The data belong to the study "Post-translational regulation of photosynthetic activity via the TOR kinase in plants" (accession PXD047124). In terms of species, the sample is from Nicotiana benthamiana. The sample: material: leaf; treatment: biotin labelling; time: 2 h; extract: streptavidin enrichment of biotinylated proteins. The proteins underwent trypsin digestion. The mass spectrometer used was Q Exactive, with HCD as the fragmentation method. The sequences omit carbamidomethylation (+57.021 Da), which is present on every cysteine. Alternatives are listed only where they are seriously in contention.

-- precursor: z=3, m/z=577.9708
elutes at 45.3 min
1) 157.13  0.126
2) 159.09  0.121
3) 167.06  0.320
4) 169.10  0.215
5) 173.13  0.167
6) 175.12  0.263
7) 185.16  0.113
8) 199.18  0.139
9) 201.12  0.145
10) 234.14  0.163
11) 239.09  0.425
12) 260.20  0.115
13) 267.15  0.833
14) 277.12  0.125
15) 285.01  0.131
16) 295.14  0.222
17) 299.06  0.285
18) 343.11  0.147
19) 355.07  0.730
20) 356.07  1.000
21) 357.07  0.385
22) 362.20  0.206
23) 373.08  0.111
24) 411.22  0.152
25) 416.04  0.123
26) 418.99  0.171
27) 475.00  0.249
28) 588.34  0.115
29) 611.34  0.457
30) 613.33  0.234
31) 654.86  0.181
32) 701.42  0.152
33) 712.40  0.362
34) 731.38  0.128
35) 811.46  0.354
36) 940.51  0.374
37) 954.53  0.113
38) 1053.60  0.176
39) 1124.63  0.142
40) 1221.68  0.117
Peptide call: FFESPALEVVSHELK
Assignment confidence: 0.99
Modified residues: none
Chemical formula: C81H122N18O24
Calculated monoisotopic mass: 1730.8879 Da
Precursor error: +1.5 ppm
Bonds covered: 10 of 14
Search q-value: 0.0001
Precursor neutral mass: 1730.891 Da
Order not shown by the fragments: S11-E13, L14-K15
Peak annotations: y2 = 260.20, a2 = 267.15, b2 = 295.14, int(PALE) = 411.22, y11++ = 611.34, y5 = 613.33, y12++ = 654.86, y6 = 712.40, y7 = 811.46, y8 = 940.51, y9 = 1053.60, y10 = 1124.63, y11 = 1221.68